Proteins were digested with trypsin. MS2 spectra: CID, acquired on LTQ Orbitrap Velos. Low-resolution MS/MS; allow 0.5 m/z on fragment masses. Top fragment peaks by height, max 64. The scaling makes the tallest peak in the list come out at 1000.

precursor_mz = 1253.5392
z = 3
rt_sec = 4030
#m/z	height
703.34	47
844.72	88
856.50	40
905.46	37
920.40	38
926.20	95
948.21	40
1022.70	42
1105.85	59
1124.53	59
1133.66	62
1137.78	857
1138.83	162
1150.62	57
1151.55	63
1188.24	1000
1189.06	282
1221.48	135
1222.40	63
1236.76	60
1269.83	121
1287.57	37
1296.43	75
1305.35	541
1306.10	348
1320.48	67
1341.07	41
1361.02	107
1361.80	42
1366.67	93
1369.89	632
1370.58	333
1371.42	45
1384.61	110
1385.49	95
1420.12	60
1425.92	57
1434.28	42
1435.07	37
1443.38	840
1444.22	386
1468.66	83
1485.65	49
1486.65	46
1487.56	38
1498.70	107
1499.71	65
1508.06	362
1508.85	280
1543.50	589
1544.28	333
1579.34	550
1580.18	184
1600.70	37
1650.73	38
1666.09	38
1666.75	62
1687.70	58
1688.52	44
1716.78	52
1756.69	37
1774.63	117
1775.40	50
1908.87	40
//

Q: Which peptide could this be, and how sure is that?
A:
1. LVDTC[Propionamide]AAEFEAYTPYYYSTYEMEDESRPDTK | near certain

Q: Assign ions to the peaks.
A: 1188.24 y19++; 1137.78 y18++; 1443.38 y23++; 1369.89 y22++; 1543.50 y25++; 1305.35 y21++; 1508.06 y24++; 1221.48 b11; 1269.83 y20++; 1384.61 b12; 1361.02 y22-NH3++ or y22-H2O++; 1498.70 y24-H2O++; 1385.49 b12 isotope; 926.20 y15++; 1366.67 b12-H2O; 844.72 y14++; 1468.66 b13-NH3; 1222.40 b11 isotope; 1687.70 y14; 1150.62 b10; 1485.65 b13; 703.34 y6; 1486.65 b13 isotope; 1688.52 y14 isotope; 1434.28 y23-H2O++; 856.50 b8-H2O; 1908.87 b16; 1600.70 y13

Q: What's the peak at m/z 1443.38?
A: The ion y23++ accounts for m/z 1443.38: the last 23 residues (FEAYTPYYYSTYEMEDESRPDTK), charge 2+.

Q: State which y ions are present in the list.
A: y6, y13, y14, y15, y18, y19, y20, y21, y22, y23, y24 and y25.